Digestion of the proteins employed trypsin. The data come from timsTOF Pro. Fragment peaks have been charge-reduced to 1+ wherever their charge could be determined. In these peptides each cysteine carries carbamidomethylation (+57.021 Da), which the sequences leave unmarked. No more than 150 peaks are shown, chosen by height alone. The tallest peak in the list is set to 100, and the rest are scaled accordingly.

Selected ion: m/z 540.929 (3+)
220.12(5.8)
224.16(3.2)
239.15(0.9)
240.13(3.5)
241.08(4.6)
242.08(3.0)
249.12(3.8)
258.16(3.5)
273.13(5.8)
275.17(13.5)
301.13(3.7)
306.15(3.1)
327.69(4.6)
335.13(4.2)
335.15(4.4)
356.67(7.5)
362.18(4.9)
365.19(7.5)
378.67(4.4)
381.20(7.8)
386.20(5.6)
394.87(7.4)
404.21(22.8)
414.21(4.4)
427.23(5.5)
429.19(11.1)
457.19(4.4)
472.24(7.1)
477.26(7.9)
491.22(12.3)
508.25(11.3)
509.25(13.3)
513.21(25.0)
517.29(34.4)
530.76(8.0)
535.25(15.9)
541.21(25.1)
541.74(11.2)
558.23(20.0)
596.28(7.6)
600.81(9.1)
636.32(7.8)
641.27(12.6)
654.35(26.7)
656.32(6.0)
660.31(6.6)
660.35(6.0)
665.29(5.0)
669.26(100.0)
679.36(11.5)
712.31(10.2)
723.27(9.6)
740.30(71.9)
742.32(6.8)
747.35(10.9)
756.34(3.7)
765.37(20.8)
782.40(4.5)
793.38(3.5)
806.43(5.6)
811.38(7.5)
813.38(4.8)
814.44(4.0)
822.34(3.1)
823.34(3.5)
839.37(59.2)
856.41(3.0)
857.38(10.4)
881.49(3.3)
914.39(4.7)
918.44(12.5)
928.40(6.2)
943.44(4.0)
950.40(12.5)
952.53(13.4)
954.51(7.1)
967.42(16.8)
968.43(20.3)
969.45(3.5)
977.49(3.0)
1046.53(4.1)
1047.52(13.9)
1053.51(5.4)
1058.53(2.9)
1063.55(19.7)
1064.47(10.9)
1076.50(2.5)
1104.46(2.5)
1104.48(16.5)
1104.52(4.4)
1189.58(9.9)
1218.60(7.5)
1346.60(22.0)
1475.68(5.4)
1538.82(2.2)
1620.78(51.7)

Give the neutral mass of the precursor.
1619.765 Da, the result of (m/z minus 1.00728) times 3.

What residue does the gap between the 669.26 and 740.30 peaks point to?
A difference of 71.04 is observed; it matches alanine (A), residue mass 71.04.

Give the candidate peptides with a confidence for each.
{"[Gln->pyro-Glu]-QEYHQAVQHLEQK": "firm"}

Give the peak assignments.
y(2): 275.17
internal YH: 301.13
b(5)++: 335.13
internal VQH: 365.19
y(3)-H2O: 386.20
y(3): 404.21
internal QAVQ: 427.23
internal YHQ: 429.19
internal QHLE: 508.25
y(4): 517.29
p-NH3+++: 535.25
internal EYHQ: 558.23
y(10)-NH3++: 600.81
a(5): 641.27
y(5): 654.35
b(11)-NH3++: 665.29
b(5): 669.26
a(6): 712.31
b(6)-NH3: 723.27
b(6): 740.30
y(6)-NH3: 765.37
y(6): 782.40
b(7)-NH3: 822.34
b(7): 839.37
y(7): 881.49
b(8)-NH3: 950.40
y(8): 952.53
b(8): 967.42
b(8) 13C: 968.43
y(9)-NH3: 1063.55
b(9): 1104.48
b(11): 1346.60
p: 1620.78